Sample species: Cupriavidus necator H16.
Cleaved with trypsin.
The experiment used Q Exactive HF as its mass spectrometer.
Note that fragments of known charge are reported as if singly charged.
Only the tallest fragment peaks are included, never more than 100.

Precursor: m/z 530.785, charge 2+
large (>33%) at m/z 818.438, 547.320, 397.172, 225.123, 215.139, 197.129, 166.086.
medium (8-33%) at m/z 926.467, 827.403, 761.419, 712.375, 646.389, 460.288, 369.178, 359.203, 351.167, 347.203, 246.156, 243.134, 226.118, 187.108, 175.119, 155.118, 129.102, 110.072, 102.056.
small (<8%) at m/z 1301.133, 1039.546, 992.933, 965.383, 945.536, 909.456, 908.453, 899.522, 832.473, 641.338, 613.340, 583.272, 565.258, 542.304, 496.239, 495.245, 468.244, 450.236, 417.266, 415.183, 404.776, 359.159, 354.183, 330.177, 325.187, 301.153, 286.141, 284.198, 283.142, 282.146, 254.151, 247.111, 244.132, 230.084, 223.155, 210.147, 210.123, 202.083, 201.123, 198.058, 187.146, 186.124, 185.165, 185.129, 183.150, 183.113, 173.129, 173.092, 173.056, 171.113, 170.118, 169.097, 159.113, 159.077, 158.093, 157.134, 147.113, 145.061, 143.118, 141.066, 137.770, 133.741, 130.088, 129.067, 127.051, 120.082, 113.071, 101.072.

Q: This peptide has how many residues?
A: A total of 10 residues.

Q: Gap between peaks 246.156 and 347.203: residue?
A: The peaks are 101.047 apart, matching threonine (T) with residue mass 101.048.

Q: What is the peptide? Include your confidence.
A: {"ELGDVSLTAR": 0.99}

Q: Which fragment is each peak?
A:
| m/z | ion |
|---|---|
| 215.14 | a2 |
| 547.32 | y5 |
| 818.44 | y8 |
| 397.17 | b4-H2O |
| 225.12 | b2-H2O |
| 646.39 | y6 |
| 460.29 | y4 |
| 347.20 | y3 |
| 175.12 | y1 |
| 243.13 | b2 |
| 187.11 | internal VS |
| 102.06 | a1 |
| 761.42 | y7 |
| 246.16 | y2 |
| 173.06 | internal GD |
| 158.09 | y1-NH3 |
| 286.14 | internal LGD |
| 282.15 | b3-H2O |
| 143.12 | internal LG-CO |
| 169.10 | internal VS-H2O |
| 330.18 | y3-NH3 |
| 496.24 | b5-H2O |
| 201.12 | internal SL |
| 183.11 | internal SL-H2O |
| 171.11 | internal LG |
| 359.16 | internal GDVS |
| 583.27 | b6-H2O |
| 145.06 | internal GD-CO |
| 173.13 | internal SL-CO |
| 415.18 | b4 |
| 173.09 | internal TA |
| 159.11 | internal VS-CO |

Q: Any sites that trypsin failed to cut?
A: It has none.

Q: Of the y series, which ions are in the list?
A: y1, y2, y3, y4, y5, y6, y7 and y8.

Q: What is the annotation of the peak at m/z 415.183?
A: At m/z 415.183 the ion is b4, which denotes the first 4 residues (ELGD), charge 1+.